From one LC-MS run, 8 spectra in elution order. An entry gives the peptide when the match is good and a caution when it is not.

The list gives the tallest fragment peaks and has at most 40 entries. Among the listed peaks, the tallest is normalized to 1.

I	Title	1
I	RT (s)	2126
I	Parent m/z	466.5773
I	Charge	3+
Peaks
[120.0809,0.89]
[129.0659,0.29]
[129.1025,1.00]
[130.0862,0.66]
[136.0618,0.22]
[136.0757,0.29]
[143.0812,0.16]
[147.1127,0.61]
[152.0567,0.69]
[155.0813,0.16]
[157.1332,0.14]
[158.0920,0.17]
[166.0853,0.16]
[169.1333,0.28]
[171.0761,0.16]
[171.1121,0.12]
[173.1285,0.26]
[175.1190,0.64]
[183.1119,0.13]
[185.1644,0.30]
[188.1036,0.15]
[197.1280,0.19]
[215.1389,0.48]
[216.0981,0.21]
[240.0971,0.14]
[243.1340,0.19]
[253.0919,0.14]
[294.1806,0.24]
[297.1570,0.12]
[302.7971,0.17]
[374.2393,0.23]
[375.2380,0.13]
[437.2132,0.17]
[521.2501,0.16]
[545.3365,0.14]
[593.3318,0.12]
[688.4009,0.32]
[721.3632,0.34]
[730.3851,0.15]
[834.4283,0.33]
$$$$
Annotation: 147.1127 [y1], 294.1806 [y2], 593.3318 [y5], 730.3851 [y6], 216.0981 [b2], 129.1025 [y1-H2O], 130.0862 [y1-NH3], 188.1036 [a2], 437.2132 [int(HDAL)], 120.0809 [immonium F]
Potential peptides:
1) NTQQPVHDALFK 90%
Calculated monoisotopic mass: 1396.7099 Da | Cleavages seen: 5 of 11 | From protein: Transposase (PMI2627, B4EXZ5) | Taxon: Proteus mirabilis | Order not fixed by the main ion series: N1-T2, Q3-V6, D8-L10

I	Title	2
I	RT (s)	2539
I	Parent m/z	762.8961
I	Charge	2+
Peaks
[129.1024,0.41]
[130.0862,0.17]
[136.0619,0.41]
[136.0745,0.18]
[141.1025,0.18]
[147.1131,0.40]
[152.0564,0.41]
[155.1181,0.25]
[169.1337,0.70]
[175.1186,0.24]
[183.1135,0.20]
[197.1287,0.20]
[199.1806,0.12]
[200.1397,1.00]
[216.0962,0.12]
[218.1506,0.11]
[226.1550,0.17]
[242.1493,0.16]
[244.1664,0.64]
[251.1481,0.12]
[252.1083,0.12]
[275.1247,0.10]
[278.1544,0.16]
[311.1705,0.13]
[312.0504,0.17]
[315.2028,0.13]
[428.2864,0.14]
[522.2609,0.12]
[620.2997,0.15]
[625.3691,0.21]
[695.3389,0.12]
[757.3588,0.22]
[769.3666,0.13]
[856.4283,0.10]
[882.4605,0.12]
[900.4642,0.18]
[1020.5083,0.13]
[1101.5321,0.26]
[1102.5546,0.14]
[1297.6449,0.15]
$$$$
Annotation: none
Potential peptides: no confident match

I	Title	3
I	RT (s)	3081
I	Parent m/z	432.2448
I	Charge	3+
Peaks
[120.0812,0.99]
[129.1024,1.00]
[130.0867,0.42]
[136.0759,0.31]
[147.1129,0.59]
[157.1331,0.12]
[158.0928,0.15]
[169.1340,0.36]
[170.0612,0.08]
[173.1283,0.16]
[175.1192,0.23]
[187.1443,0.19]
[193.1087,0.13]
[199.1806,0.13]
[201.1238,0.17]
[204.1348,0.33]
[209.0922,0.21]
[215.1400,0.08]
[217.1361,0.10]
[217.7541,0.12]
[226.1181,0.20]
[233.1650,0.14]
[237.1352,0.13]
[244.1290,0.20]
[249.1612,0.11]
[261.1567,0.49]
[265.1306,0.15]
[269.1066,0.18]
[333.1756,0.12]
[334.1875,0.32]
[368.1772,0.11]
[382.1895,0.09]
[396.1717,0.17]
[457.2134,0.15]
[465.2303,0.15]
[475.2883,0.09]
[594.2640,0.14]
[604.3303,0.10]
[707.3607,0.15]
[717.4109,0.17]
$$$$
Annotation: none
Potential peptides: none found

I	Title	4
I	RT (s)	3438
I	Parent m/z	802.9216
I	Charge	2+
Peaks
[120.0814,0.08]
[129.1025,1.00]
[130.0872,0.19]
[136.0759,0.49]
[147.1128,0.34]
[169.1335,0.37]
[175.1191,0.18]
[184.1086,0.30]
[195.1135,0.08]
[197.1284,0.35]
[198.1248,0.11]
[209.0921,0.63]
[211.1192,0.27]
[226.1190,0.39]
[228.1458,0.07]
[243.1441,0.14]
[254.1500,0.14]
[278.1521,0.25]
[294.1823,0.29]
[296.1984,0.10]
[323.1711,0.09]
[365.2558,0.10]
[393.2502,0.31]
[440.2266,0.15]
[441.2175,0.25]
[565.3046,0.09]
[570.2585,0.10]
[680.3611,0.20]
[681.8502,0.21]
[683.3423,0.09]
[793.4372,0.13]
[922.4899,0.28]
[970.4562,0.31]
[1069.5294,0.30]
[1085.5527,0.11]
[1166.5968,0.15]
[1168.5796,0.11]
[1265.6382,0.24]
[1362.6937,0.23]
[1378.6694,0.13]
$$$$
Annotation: none
Potential peptides: unknown

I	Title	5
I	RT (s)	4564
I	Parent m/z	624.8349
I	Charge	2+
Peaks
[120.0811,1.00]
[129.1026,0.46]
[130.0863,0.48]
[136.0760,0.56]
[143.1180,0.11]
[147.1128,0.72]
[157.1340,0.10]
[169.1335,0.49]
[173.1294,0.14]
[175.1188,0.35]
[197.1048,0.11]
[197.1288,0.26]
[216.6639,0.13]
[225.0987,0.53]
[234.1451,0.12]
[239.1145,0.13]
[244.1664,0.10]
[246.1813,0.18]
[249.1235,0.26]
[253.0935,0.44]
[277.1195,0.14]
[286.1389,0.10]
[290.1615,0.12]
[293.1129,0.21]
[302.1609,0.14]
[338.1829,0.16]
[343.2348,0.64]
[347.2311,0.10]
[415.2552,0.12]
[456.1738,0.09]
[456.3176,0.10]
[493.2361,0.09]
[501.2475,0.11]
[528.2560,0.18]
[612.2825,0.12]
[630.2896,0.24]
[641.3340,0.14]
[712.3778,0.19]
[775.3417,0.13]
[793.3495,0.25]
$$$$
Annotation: none
Potential peptides: none found

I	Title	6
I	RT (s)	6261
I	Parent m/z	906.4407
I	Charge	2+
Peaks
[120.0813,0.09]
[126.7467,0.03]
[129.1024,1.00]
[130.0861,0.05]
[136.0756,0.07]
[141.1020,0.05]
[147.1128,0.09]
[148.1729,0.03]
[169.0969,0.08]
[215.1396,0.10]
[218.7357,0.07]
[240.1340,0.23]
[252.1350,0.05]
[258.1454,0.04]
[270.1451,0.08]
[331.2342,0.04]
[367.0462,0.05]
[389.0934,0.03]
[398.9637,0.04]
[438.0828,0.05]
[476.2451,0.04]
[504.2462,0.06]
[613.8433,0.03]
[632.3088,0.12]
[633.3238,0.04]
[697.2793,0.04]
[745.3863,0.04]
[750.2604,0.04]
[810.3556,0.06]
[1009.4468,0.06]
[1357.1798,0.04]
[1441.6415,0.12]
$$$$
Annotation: none
Potential peptides: no reliable match

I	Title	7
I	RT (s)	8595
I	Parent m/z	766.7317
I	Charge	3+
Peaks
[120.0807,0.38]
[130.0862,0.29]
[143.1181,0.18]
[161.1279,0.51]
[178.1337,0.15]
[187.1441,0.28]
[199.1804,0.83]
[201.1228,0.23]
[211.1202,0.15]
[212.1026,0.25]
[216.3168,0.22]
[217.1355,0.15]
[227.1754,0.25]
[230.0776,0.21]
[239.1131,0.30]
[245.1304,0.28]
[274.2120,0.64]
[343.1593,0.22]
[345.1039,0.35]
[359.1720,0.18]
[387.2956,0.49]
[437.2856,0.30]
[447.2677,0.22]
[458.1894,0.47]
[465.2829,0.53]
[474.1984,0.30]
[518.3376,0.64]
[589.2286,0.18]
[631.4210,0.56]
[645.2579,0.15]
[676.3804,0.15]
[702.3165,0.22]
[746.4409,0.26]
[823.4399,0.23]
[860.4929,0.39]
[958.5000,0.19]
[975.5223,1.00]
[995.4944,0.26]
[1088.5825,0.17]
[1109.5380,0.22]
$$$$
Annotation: none
Potential peptides: not identified

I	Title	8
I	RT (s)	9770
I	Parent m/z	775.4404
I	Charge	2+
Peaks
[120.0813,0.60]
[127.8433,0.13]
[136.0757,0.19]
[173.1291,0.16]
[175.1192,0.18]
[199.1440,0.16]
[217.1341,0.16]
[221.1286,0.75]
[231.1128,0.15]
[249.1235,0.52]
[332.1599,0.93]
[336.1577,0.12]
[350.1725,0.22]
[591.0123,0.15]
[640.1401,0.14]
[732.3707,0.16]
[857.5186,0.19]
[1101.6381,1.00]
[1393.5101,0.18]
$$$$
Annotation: none
Potential peptides: unidentified

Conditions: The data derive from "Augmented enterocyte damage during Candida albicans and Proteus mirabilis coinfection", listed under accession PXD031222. Species in the dataset: Candida albicans and Proteus mirabilis HI4320. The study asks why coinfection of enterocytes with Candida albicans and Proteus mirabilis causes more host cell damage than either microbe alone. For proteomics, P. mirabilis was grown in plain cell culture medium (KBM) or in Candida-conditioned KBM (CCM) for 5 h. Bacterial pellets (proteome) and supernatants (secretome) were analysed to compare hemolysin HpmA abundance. The sample: strain: HI4320; medium: KBM cell culture medium; treatment: none (unconditioned medium); time: 5 h. Digestion: trypsin. Measured on Q Exactive HF.